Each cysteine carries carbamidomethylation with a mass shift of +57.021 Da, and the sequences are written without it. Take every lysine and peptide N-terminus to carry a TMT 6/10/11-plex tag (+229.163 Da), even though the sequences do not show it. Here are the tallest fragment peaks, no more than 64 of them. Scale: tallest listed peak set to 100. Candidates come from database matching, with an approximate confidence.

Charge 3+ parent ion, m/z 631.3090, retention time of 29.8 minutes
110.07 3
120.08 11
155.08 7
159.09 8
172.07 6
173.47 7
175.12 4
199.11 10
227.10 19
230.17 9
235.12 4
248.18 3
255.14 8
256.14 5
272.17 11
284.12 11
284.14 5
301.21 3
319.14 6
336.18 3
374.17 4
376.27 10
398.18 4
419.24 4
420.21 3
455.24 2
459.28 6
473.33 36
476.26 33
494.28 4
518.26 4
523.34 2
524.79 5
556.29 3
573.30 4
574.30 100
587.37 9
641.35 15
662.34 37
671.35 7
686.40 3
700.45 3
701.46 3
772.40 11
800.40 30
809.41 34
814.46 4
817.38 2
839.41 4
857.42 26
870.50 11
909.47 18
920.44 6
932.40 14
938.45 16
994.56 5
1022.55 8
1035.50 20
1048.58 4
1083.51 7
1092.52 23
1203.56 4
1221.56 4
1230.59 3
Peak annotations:
m/z 175.12: y1
m/z 272.17: y2
m/z 419.24: y3
m/z 476.26: y4
m/z 662.34: y5
m/z 809.41: y6
m/z 938.45: y7
m/z 1035.50: y8
m/z 518.26: y8^2+
m/z 1092.52: y9
m/z 1221.56: y10
m/z 301.21: b1
m/z 459.28: b3
m/z 574.30: b4
m/z 671.35: b5
m/z 800.40: b6
m/z 857.42: b7
m/z 1083.51: b9
m/z 1230.59: b10
m/z 255.14: y2-NH3
m/z 920.44: y7-H2O
m/z 1203.56: y10-H2O
m/z 556.29: b4-H2O
m/z 839.41: b7-H2O
m/z 772.40: a6
m/z 155.08: internal GP
m/z 199.11: internal PE-CO
m/z 227.10: internal PE
m/z 284.12: internal PEG
m/z 374.17: internal PEF
m/z 120.08: immonium F
m/z 159.09: immonium W
m/z 230.17: whole tag
Leading candidate: AGTDPEGPEFWGFPR
ID confidence: 0.99
Competing matches: none in contention
PTMs: only the fixed ones
Monoisotopic mass: 1890.9104 Da
Precursor mass error: -2.7 ppm
Share of listed intensity explained: 70%
Protein's organism: Chaetomium thermophilum

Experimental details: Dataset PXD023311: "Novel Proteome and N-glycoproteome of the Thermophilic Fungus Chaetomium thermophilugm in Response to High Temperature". Sample source (organism): Thermochaetoides thermophila. Recorded for this sample: strain: CGMCC 3.17990; material: mycelium; medium: CCM medium; time: 3 days growth; temperature: 30, 50 and 55 °C mixed in one TMT set; fraction: 12. Protease: trypsin. Measured on Q Exactive Plus (HCD).